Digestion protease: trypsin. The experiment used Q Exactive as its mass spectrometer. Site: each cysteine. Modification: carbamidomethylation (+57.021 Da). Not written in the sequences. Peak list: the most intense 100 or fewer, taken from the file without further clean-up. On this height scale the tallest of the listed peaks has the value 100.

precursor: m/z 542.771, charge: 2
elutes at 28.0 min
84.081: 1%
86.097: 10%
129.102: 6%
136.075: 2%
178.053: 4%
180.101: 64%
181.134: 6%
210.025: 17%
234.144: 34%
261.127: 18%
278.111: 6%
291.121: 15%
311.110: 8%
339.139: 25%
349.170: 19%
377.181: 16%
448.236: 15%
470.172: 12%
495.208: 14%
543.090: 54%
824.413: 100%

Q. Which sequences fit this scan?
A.
  LM(+15.99)YNVVDSK - confident

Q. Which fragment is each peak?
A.
84.081: immonium K-NH3
86.097: immonium L/I
129.102: y(1)-H2O
136.075: immonium Y
234.144: y(2)
261.127: b(2)
278.111: int(YN)
349.170: y(3)
377.181: int(YNV)
448.236: y(4)
824.413: y(7)

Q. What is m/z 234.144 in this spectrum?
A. m/z 234.144: y(2), the last 2 residues (SK), charge 1+.

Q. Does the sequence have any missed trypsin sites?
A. No site was missed.

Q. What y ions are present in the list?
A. y2, y3, y4 and y7.

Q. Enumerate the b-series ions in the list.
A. b2.